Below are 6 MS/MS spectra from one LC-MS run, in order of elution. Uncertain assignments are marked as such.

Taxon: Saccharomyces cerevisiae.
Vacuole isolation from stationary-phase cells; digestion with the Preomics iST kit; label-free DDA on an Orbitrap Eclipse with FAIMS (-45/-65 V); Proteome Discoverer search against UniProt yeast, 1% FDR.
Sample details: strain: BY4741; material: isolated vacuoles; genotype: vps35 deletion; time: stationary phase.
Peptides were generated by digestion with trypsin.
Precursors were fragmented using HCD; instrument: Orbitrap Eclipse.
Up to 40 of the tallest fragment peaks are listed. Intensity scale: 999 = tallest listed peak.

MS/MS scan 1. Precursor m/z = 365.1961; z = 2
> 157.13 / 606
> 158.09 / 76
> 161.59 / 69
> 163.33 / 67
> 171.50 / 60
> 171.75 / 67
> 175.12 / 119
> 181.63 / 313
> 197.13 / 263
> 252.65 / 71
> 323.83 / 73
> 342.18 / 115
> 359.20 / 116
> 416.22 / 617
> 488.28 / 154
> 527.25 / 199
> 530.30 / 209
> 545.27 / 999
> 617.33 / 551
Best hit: AIEGPSR
Certainty: 98%
Other contenders: none close
Matched peaks: [(545.27, "y5"), (416.22, "y4"), (157.13, "a2"), (527.25, "y5-H2O"), (175.12, "y1"), (359.20, "y3"), (342.18, "y3-NH3"), (158.09, "y1-NH3")]

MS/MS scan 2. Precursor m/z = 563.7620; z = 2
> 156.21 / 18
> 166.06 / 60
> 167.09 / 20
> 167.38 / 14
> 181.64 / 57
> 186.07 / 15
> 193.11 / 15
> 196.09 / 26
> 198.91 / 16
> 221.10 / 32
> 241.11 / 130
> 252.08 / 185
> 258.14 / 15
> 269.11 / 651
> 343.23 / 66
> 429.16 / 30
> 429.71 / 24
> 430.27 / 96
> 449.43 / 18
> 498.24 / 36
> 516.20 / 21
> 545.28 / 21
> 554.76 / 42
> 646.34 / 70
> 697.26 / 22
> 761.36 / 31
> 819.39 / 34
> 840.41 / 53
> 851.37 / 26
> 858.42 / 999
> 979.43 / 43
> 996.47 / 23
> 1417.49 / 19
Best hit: MHPDTDSPVK
Certainty: 99%
Other contenders: none close
Matched peaks: [(858.42, "y8"), (269.11, "b2"), (241.11, "a2"), (430.27, "y4"), (646.34, "y6"), (343.23, "y3"), (840.41, "y8-H2O"), (554.76, "p-H2O^2+"), (498.24, "y9^2+"), (761.36, "y7"), (429.16, "int(PDTD)"), (429.71, "y8^2+"), (697.26, "b6"), (516.20, "int(PDTDS)"), (545.28, "y5")]

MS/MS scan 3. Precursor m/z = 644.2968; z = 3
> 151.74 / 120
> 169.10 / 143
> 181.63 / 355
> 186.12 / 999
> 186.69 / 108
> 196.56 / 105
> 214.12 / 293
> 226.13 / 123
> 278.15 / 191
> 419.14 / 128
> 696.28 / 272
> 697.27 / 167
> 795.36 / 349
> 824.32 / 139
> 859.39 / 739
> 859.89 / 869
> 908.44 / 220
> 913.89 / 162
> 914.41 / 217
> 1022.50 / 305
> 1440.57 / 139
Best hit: NVGDNGSHELIVSSEDMK
Certainty: 90%
Other contenders: none close
Matched peaks: [(186.12, "a2"), (859.89, "y16^2+ isotope"), (859.39, "y16^2+"), (795.36, "y7"), (214.12, "b2"), (696.28, "y6"), (908.44, "y8"), (278.15, "y2"), (419.14, "int(SSED)")]

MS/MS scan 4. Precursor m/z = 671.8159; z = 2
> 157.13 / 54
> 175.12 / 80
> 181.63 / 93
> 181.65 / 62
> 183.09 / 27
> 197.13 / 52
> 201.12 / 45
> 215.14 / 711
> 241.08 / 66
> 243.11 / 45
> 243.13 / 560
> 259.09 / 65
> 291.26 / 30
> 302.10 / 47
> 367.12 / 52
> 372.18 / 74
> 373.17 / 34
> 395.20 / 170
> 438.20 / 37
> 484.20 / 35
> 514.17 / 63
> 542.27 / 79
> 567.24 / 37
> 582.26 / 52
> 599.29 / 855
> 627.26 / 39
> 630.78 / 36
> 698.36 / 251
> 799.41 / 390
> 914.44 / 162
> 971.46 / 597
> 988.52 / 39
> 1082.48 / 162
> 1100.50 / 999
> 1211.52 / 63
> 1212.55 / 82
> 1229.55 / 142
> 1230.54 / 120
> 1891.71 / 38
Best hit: LEEGDTVGFGYR
Certainty: 99%
Other contenders: none close
Matched peaks: [(1100.50, "y10"), (599.29, "y5"), (215.14, "a2"), (971.46, "y9"), (243.13, "b2"), (799.41, "y7"), (698.36, "y6"), (395.20, "y3"), (914.44, "y8"), (1082.48, "y10-H2O"), (175.12, "y1"), (542.27, "y4"), (372.18, "b3"), (241.08, "int(EE-H2O)"), (259.09, "int(EE)"), (1211.52, "y11-H2O"), (582.26, "y5-NH3"), (302.10, "int(EGD)"), (201.12, "int(TV)"), (627.26, "b6-H2O"), (373.17, "int(GDTV)")]

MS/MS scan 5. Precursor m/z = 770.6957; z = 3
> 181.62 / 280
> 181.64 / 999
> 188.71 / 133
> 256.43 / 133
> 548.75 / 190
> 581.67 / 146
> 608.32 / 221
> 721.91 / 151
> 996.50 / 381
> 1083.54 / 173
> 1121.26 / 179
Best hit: KNDIHPFEDMSPLEFFSEK
Certainty: 60%
Other contenders: none close
Matched peaks: [(996.50, "y8"), (608.32, "b5"), (548.75, "b9^2+"), (1083.54, "y9")]

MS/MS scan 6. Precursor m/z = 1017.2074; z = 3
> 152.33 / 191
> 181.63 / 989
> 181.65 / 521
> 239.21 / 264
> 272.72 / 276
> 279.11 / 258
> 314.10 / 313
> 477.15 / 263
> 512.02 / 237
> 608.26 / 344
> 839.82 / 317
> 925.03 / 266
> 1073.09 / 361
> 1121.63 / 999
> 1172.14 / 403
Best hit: DESYLVTPPPLHIEGILVASPFVELEGK
Certainty: 60%
Other contenders: none close
Matched peaks: [(1121.63, "y21^2+"), (1172.14, "y22^2+"), (1073.09, "y20^2+"), (608.26, "b5"), (314.10, "b3-H2O"), (477.15, "b4-H2O")]